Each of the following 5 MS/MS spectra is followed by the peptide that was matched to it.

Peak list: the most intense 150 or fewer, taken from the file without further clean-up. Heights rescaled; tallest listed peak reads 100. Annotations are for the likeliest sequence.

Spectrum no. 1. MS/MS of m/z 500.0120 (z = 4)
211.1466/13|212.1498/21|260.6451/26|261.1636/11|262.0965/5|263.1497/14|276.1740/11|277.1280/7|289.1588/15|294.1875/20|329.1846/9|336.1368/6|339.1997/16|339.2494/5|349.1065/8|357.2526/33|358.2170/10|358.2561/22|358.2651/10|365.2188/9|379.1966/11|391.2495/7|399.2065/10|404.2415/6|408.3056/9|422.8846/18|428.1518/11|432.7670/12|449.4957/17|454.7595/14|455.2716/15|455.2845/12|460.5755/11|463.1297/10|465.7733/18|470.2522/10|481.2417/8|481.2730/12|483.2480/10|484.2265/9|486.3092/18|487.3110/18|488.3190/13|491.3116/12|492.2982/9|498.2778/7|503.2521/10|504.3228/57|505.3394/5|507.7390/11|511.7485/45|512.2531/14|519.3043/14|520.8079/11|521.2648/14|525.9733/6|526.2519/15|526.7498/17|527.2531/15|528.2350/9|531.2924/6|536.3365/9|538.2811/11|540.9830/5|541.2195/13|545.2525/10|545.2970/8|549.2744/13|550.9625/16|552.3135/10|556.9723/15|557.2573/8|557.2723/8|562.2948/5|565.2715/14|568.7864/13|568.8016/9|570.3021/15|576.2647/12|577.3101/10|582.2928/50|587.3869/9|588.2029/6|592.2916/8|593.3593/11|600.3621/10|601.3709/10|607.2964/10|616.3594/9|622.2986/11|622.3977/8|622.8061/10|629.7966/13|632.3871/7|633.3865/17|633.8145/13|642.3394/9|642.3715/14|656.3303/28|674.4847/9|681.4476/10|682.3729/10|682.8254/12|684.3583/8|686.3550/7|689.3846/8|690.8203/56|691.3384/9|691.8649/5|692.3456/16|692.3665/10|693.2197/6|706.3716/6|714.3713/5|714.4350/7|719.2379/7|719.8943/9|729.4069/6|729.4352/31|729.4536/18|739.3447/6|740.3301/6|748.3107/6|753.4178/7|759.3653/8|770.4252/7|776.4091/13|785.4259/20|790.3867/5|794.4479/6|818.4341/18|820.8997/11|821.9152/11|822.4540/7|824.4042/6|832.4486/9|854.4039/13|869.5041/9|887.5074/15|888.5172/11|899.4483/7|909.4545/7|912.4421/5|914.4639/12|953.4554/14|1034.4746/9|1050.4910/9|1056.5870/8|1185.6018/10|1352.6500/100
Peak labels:
y3 +PLK	357.2526
y4 +F	504.3228
y13 2+	785.4259
b5	557.2573
b9 2+	545.2525
b11 2+ +PG	622.2986
b12 2+ +H	690.8203
b14 2+ +IF	820.8997
y4-H2O	486.3092
y7-NH3	794.4479
y13-H2O 2+	776.4091
b11 2+ iso1	622.8061
Best hit: DSKPEDFNRPGHIFPLK (0.90)
Molecular formula: C91H137N25O26; Precursor mass error: +1.1 ppm; Explained intensity: 13%; Bonds covered: 7 of 16; Observed mass: 1996.019 Da

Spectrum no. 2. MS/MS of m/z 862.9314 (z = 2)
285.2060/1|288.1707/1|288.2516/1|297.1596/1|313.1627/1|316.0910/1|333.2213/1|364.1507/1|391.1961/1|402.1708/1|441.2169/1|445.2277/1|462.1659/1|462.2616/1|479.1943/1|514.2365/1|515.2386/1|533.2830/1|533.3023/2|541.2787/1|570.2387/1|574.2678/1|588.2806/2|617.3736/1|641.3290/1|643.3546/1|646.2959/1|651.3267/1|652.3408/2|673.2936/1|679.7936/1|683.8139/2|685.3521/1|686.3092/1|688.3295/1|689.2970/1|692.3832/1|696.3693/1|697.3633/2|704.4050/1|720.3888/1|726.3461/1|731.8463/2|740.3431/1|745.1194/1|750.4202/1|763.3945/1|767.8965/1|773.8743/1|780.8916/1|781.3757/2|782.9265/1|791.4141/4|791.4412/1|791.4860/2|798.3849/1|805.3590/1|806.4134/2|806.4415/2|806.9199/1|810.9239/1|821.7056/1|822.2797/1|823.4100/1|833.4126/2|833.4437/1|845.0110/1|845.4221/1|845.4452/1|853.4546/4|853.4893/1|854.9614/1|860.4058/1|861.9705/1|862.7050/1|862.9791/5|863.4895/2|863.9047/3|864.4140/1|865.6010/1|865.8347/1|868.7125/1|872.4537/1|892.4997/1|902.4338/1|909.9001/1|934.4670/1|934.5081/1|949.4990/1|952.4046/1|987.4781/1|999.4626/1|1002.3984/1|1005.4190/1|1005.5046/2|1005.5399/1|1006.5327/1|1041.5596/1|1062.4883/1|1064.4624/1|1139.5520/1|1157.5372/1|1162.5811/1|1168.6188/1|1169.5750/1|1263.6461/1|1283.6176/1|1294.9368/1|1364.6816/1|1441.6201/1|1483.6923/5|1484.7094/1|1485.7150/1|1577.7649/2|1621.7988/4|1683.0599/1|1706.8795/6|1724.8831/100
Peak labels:
y3 +SVK	333.2213
y4 +E	462.2616
y5 +A	533.3023
y6 +Y	696.3693
y7 +H	833.4126
y8 +T	934.4670
y9 +A	1005.5046
y13	1483.6923
b7	791.4141
b13 2+	740.3431
y4-NH3	445.2277
y9-H2O	987.4781
b10-NH3 2+	588.2806
b12-NH3 2+	688.3295
b13-NH3 2+	731.8463
b14-H2O 2+	780.8916
b14-NH3 2+	781.3757
Best hit: LKSNNYATHYAESVK (0.90)
Molecular formula: C76H117N21O25; Precursor mass error: -2.7 ppm; Explained intensity: 13%; Bonds covered: 9 of 14; Observed mass: 1723.848 Da

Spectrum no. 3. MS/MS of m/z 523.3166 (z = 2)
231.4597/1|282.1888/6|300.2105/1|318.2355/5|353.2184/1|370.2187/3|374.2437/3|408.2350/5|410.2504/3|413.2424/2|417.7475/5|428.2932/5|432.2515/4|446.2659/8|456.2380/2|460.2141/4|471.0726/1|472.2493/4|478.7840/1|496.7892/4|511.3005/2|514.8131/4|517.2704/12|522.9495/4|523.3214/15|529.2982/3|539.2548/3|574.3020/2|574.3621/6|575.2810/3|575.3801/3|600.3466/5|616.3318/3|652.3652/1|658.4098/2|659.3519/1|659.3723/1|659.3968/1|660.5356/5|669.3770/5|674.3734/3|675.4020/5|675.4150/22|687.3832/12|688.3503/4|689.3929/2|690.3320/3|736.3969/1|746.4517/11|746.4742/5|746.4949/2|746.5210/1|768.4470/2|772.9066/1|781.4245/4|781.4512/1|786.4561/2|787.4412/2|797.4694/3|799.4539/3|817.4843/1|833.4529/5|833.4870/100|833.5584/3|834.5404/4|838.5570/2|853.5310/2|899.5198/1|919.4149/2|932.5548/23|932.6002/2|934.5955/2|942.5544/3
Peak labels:
y4	446.2659
y5 +K	574.3621
y6 +T	675.4150
y7 +A	746.4517
y8 +S	833.4870
y9 +V	932.5548
b8	786.4561
b9 +L	899.5198
y8-H2O 2+	408.2350
b3-H2O	282.1888
b4-H2O	353.2184
precursor-NH3 2+	514.8131
precursor 2+	523.3214
Best hit: LVSATKEGLK (0.99)
Molecular formula: C46H84N12O15; Precursor mass error: +0.7 ppm; Explained intensity: 53%; Bonds covered: 8 of 9; Observed mass: 1044.619 Da

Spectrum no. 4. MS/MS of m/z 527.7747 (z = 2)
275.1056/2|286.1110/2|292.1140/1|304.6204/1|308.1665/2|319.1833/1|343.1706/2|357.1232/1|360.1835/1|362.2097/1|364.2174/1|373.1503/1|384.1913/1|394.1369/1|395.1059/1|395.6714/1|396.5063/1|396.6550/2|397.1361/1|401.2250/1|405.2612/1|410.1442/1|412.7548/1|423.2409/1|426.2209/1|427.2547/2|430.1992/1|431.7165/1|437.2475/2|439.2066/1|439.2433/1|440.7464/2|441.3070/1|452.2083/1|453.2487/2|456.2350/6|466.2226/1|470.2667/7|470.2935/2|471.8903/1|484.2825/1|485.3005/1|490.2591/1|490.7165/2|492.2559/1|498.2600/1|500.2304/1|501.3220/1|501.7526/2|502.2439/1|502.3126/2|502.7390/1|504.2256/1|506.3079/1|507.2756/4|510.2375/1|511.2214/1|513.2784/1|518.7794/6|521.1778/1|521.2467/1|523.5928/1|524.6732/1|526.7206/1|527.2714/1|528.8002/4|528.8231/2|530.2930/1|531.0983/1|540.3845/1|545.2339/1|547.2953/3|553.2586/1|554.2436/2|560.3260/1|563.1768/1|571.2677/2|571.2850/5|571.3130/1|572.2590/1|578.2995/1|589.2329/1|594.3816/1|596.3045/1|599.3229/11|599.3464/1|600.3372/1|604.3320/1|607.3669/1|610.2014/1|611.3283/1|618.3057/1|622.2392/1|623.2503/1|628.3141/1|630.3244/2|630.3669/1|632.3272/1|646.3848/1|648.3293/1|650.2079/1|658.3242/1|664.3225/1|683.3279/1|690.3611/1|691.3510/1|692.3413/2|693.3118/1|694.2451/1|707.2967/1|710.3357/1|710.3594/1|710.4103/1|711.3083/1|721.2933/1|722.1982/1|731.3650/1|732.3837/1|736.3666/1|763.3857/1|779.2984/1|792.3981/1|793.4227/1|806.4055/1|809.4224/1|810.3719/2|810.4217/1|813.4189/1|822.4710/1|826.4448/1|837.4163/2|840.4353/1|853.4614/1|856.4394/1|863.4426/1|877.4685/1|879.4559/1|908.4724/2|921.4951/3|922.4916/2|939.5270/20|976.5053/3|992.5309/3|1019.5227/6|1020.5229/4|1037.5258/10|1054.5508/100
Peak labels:
y4	456.2350
y5 +D	571.2677
y7 +VR	826.4448
y8 +L	939.5270
y8 2+	470.2667
b5	599.3229
y4-NH3	439.2066
y5-H2O	553.2586
y5-NH3	554.2436
y6-NH3	710.3357
y7-NH3	809.4224
b6-NH3 2+	360.1835
b8-H2O 2+	431.7165
precursor-H2O 2+	518.7794
precursor	1054.5508
Best hit: DLVRDHSGR (0.90)
Molecular formula: C42H71N17O15; Precursor mass error: +3.1 ppm; Explained intensity: 49%; Bonds covered: 4 of 8; Observed mass: 1053.535 Da

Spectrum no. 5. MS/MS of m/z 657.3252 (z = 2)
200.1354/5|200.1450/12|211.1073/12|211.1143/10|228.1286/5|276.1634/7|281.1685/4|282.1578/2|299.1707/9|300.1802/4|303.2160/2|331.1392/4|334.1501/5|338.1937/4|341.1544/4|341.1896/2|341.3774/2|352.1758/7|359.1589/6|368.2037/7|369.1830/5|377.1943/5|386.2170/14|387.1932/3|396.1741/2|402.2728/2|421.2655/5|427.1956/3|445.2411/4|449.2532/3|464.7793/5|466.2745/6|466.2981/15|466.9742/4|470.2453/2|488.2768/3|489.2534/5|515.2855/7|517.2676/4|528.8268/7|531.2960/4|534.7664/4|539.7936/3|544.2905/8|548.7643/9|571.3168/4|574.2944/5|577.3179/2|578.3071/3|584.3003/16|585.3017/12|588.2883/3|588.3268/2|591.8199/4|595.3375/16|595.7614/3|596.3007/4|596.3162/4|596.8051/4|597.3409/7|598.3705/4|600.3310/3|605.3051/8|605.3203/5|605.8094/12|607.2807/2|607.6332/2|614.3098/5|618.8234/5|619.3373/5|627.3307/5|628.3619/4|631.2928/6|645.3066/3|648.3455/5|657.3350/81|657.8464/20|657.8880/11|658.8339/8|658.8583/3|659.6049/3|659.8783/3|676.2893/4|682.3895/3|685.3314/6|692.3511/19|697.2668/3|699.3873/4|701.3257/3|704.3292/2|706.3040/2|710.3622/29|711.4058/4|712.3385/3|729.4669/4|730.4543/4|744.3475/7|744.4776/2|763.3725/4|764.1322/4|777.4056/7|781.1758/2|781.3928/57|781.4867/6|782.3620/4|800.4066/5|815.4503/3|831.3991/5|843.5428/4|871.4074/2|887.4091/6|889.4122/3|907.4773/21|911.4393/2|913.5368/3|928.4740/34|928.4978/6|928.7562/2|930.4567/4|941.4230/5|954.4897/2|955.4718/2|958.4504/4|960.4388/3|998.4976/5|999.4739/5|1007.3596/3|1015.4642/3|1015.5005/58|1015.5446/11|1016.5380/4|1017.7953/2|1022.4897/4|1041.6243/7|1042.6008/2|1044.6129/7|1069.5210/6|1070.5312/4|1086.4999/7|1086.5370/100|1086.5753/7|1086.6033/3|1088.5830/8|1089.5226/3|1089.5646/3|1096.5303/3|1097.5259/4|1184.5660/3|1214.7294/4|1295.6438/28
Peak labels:
y2 +RK	303.2160
y3 +Y	466.2745
y4 +E	595.3375
y5 +D	710.3622
y6 +A	781.3928
y7 +F	928.4740
y8 +S	1015.5005
y9 +A	1086.5370
b3 +NLA	299.1707
y3-NH3	449.2532
y4-H2O	577.3179
y4-NH3	578.3071
y5-H2O	692.3511
y6-H2O	763.3725
y7-NH3	911.4393
y9-NH3	1069.5210
y9-H2O 2+	534.7664
b2-NH3	211.1073
b3-H2O	281.1685
b4-H2O	368.2037
b4-NH3	369.1830
b7-H2O	701.3257
a2	200.1354
precursor 2+	657.3350
y9-NH3 iso1	1070.5312
Best hit: NLASFADEYRK (0.90)
Molecular formula: C58H88N16O19; Precursor mass error: -4.0 ppm; Explained intensity: 42%; Bonds covered: 8 of 10; Observed mass: 1312.636 Da

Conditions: Biological source: Arabidopsis thaliana. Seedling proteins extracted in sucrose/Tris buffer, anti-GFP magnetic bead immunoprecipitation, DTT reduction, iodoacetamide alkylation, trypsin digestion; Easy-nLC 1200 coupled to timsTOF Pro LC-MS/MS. Conditions of this sample: material: seedlings; time: 10 days; extract: anti-GFP immunoprecipitation. enzyme=trypsin. Recorded with CID fragmentation (instrument: timsTOF Pro).